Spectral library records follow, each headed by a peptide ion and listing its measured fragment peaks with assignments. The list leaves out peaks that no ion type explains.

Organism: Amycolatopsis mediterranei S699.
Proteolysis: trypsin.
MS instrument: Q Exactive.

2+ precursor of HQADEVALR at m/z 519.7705
72.081 <5%> (V immonium)
84.045 <2%> (E-H2O immonium)
86.097 <9%> (L/I immonium)
101.071 <1%> (Q immonium)
102.056 <1%> (E immonium)
110.071 <100%> (H immonium)
157.133 <1%> (AL-CO internal)
158.092 <1%> (y_1-NH3)
171.112 <1%> (VA internal)
175.119 <17%> (y_1)
185.129 <1%> (AL internal)
245.078 <1%> (DE internal)
248.114 <5%> (b_2-H2O)
249.098 <17%> (b_2-NH3)
266.124 <24%> (b_2)
271.177 <2%> (y_2-NH3)
288.201 <2%> (y_2)
319.151 <4%> (b_3-H2O)
359.240 <5%> (y_3)
442.233 <5%> (y_8-H2O²⁺)
452.185 <2%> (b_4)
458.307 <8%> (y_4)
510.760 <1%> (p-H2O²⁺)
587.349 <16%> (y_5)
702.382 <10%> (y_6)
751.333 <2%> (b_7)
773.414 <47%> (y_7)
883.459 <2%> (y_8-H2O)
901.473 <28%> (y_8)
Reliability: 99%

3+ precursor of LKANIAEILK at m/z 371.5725
84.081 <16%> (K-NH3 immonium)
86.097 <100%> (L/I immonium)
102.055 <5%> (E immonium)
129.102 <20%> (y_1-H2O)
130.086 <8%> (y_1-NH3)
147.112 <20%> (y_1)
173.093 <3%> (AE-CO internal)
186.087 <3%> (AN internal)
199.180 <4%> (IL-CO internal)
201.087 <6%> (AE internal)
215.139 <7%> (EI-CO internal)
227.175 <1%> (IL internal)
228.134 <1%> (NI internal)
242.186 <7%> (b_2)
243.133 <8%> (EI internal)
260.196 <22%> (y_2)
299.170 <3%> (ANI internal)
313.223 <2%> (b_3)
314.170 <7%> (IAE internal)
373.280 <9%> (y_3)
399.269 <2%> (a_4)
410.239 <10%> (b_4-NH3)
427.264 <16%> (b_4)
484.311 <8%> (y_4-H2O)
500.314 <1%> (y_9²⁺)
502.322 <22%> (y_4)
512.354 <3%> (a_5)
523.322 <3%> (b_5-NH3)
540.346 <11%> (b_5)
573.358 <17%> (y_5)
740.430 <1%> (b_7)
Reliability: 99%

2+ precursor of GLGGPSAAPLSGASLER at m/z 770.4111
143.118 <5%> (a_2)
171.112 <2%> (b_2)
175.119 <5%> (y_1)
185.092 <2%> (PS internal)
228.133 <2%> (b_3)
238.118 <1%> (PSA-H2O internal)
256.128 <5%> (PSA internal)
285.157 <3%> (b_4)
299.135 <2%> (GGPS internal)
327.167 <7%> (PSAA internal)
465.257 <3%> (y_9²⁺)
512.282 <2%> (a_7)
522.267 <8%> (b_7-H2O)
540.276 <3%> (b_7)
583.315 <3%> (a_8)
593.303 <11%> (b_8-H2O)
611.315 <5%> (b_8)
628.335 <8%> (y_13²⁺)
632.331 <6%> (y_6)
719.365 <8%> (y_7)
832.443 <2%> (y_8)
912.483 <2%> (y_9-NH3)
929.504 <100%> (y_9)
1000.541 <39%> (y_10)
1071.568 <14%> (y_11)
1158.600 <6%> (y_12)
1255.648 <7%> (y_13)
Reliability: 99%

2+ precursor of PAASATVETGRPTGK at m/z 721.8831
141.102 <48%> (a_2)
169.097 <63%> (b_2)
240.135 <72%> (b_3)
309.154 <25%> (b_4-H2O)
327.166 <20%> (b_4)
380.193 <24%> (b_5-H2O)
398.203 <23%> (b_5)
402.237 <18%> (y_4)
481.238 <24%> (b_6-H2O)
637.836 <27%> (y_13²⁺)
673.356 <24%> (y_14²⁺)
712.871 <75%> (p-H2O²⁺)
716.399 <59%> (y_7)
845.441 <71%> (y_8)
944.506 <71%> (y_9)
1045.562 <100%> (y_10)
1116.593 <53%> (y_11)
1203.624 <51%> (y_12)
1274.660 <54%> (y_13)
1345.697 <17%> (y_14)
Reliability: 99%